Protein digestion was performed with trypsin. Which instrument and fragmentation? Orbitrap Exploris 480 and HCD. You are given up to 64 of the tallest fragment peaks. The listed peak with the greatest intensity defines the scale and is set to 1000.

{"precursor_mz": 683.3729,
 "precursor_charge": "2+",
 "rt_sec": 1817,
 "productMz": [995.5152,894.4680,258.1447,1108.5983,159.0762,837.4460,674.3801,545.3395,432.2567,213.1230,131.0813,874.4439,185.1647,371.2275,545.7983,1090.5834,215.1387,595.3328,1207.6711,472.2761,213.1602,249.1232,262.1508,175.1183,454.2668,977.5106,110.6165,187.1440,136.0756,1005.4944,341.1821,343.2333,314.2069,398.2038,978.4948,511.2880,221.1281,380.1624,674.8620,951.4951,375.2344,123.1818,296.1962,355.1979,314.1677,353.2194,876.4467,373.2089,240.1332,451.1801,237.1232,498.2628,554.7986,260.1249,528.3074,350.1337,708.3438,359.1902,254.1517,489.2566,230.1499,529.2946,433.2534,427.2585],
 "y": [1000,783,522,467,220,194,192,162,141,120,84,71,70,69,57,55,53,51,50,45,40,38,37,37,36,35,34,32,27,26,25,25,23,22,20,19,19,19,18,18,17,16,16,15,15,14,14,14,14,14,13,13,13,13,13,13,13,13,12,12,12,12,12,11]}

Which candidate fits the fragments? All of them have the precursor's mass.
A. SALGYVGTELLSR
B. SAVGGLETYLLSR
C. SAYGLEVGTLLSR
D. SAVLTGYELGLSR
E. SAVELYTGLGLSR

Answer: D
Matched b and y fragment ions: 5 for A, 8 for B, 5 for C, 18 for D and 10 for E.

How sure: 99%
Annotation: a2 at 131.0813, imm Y at 136.0756, b2 at 159.0762, y1 at 175.1183, VL-CO internal at 185.1647, LT-CO internal at 187.1440, VL internal at 213.1602, LT internal at 215.1387, a3 at 230.1499, b3-H2O at 240.1332, b3 at 258.1447, y2 at 262.1508, VLT-H2O internal at 296.1962, VLT internal at 314.2069, a4 at 343.2333, GYE internal at 350.1337, b4-H2O at 353.2194, b4 at 371.2275, y3 at 375.2344, y4 at 432.2567, TGYE internal at 451.1801, b5-H2O at 454.2668, b5 at 472.2761, y9-H2O++ at 489.2566, y9++ at 498.2628, b6-H2O at 511.2880, b6 at 529.2946, y5 at 545.3395, y10-H2O++ at 545.7983, y10++ at 554.7986, y11-H2O++ at 595.3328, y6 at 674.3801, precursor-NH3++ at 674.8620, y7 at 837.4460, y8 at 894.4680, y9-H2O at 977.5106, y9-NH3 at 978.4948, y9 at 995.5152, y10-H2O at 1090.5834, y10 at 1108.5983, y11 at 1207.6711